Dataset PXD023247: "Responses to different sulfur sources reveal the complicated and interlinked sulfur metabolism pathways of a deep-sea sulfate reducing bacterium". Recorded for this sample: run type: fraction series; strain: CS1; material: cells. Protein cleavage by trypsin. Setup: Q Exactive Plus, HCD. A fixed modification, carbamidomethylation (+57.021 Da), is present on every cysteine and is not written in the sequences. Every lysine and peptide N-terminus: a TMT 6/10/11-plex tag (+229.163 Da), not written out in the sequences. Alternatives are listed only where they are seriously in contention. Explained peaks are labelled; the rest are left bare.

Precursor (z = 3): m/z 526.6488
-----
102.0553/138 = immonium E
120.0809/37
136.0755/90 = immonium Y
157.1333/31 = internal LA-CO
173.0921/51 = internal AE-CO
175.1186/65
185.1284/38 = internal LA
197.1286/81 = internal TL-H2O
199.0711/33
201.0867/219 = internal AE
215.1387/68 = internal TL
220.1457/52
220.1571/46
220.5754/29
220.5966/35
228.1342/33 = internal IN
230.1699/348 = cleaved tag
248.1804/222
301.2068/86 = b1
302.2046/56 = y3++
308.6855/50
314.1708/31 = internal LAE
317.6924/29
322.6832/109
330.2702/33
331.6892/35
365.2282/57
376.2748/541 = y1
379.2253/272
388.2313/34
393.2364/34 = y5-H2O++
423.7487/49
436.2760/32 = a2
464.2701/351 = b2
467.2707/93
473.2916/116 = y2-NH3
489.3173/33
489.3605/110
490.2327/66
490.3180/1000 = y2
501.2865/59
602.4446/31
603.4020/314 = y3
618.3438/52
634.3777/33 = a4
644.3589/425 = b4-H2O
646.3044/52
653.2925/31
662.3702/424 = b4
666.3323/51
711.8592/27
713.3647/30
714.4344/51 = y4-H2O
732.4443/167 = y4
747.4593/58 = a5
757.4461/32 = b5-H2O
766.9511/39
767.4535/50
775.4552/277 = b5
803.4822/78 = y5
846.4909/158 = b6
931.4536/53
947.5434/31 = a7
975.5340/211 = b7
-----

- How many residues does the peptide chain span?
  Peptide length = 10 residues.

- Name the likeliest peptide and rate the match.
  1. AYPTLAEINK	confident, 99%

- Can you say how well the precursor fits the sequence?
  m/z (calc) = 526.6483; error = +1.0 ppm.